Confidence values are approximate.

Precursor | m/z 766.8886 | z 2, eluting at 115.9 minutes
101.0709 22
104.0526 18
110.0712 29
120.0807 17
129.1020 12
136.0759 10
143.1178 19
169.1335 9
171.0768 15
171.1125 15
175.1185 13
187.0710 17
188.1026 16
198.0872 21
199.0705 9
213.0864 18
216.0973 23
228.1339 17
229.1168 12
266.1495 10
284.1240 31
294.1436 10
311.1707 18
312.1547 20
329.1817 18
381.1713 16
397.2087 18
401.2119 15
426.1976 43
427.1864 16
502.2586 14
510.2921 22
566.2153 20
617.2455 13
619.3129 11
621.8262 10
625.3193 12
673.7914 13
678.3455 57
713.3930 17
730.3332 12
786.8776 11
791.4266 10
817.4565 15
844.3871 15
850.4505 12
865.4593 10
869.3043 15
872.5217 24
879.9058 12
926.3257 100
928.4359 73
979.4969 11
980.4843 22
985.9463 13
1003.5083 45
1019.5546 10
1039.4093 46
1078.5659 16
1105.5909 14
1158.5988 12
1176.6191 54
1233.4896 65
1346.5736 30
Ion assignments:
  120.08 imm. F
  143.12 a2+
  171.11 b2+
  175.12 y1+
  228.13 b3+
  401.21 y3+
  619.31 y5+
  865.46 y7+
  980.48 y8+
  1158.60 y10-H2O+
  1176.62 y10+
Candidates, best first:
1. GLGEPVDVFAFPER (90%)
Chemical formula: C71H105N17O21
Theoretical neutral mass: 1531.7671 Da
Precursor mass error: -2.9 ppm
Matched intensity: 15%
Cleavages seen: 8 of 13
Likely also present: QSLDPADLLIGHIGGMDC(+57.02)C(+57.02)AR, charge 3, m/z 767.03; its peaks: b2+ 216.10, b3+ 329.18, y4+ 566.22, y7+ 869.30, y8+ 926.33, y9+ 1039.41, y11+ 1233.49, y12+ 1346.57

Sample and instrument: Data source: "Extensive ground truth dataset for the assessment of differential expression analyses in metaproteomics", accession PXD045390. Cleaved with trypsin. Fragmentation: HCD; instrument: Orbitrap Exploris 480.